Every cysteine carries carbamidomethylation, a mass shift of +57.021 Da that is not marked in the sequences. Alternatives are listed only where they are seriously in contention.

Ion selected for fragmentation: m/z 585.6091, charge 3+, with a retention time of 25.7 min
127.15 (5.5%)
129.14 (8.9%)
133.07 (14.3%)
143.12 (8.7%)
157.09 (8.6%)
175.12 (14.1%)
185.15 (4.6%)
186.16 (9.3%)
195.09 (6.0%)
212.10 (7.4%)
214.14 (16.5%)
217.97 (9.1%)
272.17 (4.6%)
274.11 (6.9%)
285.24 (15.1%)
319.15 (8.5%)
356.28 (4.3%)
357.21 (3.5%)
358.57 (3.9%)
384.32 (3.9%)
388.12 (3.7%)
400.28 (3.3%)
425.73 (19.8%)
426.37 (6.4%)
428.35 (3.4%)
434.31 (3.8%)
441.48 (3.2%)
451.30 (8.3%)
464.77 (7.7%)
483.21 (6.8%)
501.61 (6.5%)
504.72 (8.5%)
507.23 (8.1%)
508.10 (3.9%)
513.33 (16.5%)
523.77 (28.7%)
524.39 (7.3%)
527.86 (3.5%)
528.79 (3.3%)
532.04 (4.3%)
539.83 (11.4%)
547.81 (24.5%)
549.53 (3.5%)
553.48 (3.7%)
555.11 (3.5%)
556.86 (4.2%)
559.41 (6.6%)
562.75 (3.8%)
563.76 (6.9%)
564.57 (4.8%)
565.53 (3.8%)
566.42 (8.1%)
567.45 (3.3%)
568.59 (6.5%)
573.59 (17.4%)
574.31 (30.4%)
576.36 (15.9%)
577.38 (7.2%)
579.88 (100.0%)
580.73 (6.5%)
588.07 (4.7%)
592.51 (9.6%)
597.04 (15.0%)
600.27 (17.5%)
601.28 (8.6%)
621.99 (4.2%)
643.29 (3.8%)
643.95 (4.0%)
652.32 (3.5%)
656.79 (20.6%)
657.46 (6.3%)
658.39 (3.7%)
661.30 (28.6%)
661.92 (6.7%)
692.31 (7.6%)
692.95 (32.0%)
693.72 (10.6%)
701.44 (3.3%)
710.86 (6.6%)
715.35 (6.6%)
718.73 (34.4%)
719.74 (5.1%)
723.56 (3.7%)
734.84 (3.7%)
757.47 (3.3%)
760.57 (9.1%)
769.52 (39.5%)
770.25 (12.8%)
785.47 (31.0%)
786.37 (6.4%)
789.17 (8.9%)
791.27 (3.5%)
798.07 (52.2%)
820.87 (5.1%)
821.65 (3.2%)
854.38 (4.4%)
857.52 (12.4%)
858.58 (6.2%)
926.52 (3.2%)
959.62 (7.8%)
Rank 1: CGTDENLDRKDLYR [high]
Modifications: only the fixed ones
Monoisotopic mass: 1753.8053 Da
Matched intensity: 38%
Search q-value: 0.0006
Protein: Formaldehyde activating enzyme homolog (fae, A0A2N9AUZ8)
Species: Methylorubrum extorquens
Peaks accounted for: 175.12 = y1 | 451.30 = y3 | 566.42 = y4 | 425.73 = y6^2+ | 539.83 = y8^2+ | 597.04 = y9^2+ | 661.30 = y10^2+ | 718.73 = y11^2+ | 769.52 = y12^2+ | 513.33 = y12^3+ | 798.07 = y13^2+ | 217.97 = b2 | 319.15 = b3 | 157.09 = y1-H2O | 760.57 = y12-H2O^2+ | 133.07 = a1 | 579.88 = p-H2O^3+ | 567.45 = y4 M+1

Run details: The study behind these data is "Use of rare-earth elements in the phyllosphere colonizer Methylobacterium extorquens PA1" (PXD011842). Sample from Methylorubrum extorquens PA1. The sample: strain: PA1; material: bacterial cells. Protein cleavage by trypsin. Instrument: Orbitrap Fusion; fragmentation: HCD. MS2 resolution: low (0.5 m/z tolerance).